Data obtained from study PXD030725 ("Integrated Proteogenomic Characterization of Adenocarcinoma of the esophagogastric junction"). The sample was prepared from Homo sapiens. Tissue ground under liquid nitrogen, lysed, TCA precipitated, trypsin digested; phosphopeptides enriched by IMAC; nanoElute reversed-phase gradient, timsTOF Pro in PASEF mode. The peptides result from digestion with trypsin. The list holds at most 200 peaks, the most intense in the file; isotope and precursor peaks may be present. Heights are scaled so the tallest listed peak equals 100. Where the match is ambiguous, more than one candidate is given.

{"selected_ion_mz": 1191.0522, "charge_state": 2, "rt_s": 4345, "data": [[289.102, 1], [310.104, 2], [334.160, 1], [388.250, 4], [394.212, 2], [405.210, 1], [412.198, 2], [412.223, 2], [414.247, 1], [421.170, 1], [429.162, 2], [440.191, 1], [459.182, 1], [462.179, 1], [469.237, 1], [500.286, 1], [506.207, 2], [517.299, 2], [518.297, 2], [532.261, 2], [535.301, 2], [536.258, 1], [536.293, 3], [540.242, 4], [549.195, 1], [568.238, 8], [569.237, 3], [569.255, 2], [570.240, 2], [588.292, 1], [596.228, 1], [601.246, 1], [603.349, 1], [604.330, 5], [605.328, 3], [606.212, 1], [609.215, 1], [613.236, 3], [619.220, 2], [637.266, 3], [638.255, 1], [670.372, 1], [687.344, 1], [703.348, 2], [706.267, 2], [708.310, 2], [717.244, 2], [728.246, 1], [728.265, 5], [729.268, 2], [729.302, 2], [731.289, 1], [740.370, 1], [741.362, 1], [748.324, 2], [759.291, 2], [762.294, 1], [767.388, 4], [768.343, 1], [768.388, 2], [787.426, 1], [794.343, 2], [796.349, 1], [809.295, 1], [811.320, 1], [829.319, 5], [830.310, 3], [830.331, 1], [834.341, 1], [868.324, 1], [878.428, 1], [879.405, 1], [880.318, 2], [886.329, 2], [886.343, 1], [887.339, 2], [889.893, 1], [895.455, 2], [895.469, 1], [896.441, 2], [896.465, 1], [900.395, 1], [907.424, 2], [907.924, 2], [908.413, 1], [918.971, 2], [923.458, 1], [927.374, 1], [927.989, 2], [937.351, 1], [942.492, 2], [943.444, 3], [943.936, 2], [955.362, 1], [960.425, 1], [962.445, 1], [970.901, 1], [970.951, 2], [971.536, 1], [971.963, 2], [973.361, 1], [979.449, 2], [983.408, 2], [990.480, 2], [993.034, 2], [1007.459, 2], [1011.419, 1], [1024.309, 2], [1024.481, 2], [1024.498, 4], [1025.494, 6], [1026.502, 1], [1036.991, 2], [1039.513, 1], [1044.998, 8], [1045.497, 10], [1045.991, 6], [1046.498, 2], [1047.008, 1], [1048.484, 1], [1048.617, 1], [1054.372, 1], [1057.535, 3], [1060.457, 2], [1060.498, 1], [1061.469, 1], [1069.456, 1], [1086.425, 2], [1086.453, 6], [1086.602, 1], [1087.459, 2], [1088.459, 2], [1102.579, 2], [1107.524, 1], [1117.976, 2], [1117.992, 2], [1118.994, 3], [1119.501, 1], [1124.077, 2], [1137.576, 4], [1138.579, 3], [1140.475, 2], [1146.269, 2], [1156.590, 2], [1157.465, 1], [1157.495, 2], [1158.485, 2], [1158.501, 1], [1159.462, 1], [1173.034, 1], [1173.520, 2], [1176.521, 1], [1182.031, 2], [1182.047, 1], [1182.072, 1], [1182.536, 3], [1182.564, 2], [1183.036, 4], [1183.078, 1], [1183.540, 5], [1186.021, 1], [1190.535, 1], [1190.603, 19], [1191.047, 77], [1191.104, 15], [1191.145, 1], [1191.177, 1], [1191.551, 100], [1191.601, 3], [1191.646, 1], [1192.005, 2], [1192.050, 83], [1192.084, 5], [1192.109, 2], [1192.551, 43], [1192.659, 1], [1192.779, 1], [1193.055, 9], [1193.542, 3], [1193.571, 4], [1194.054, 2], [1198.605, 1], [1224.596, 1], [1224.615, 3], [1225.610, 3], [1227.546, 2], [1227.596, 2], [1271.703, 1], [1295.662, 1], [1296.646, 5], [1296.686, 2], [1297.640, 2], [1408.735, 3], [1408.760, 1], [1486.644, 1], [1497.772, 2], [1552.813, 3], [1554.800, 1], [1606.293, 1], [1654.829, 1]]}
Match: YEFGAC[Carbamidomethyl]TGSLASLEQYSEQLK, probability 0.99
Chemical formula: C104H157N25O37S
Calculated mass: 2380.0893 Da
Explained intensity: 31%
Bonds covered: 15 of 20
Source protein: D-glutamate cyclase, mitochondrial (DGLUCY, Q7Z3D6)
Protein positions: 95-115
Species: Homo sapiens
Peak assignments:
y3 +QLK	388.25
y4 +E	517.30
y5 +S	604.33
y6 +Y	767.39
y7 +Q	895.46
y8 +E	1024.50
y9 +L	1137.58
y10 +S	1224.62
y11 +A	1295.66
y12 +L	1408.74
y14 +GS	1552.81
y16++ +C[Carbamidomethyl]T	907.42
y19++ +FGA	1045.00
b5	568.24
b6 +C[Carbamidomethyl]	728.27
b7 +T	829.32
b8 +G	886.33
b9 +S	973.36
b10 +L	1086.45
b11 +A	1157.50
b14 +SLE	1486.64
y7-NH3	878.43
y8-NH3	1007.46
y18-H2O++	962.45
b7-H2O	811.32
b8-H2O	868.32
b9-H2O	955.36
a5	540.24
precursor-H2O++	1182.03
precursor++	1191.05
internal EQY	421.17
b5 iso1	569.24
b5 iso2	570.24
y5 iso1	605.33
b6 iso1	729.27
y6 iso1	768.39
b8 iso1	887.34
y7 iso1	896.47
y16++ iso1	907.92
y19++ iso1	1045.50
y19++ iso2	1045.99
y19++ iso3	1046.50
b10 iso1	1087.46
b10 iso2	1088.46
y9 iso1	1138.58
b11 iso1	1158.50
precursor-H2O++ iso1	1182.54
precursor-H2O++ iso2	1183.04
precursor-H2O++ iso3	1183.54
y10 iso1	1225.61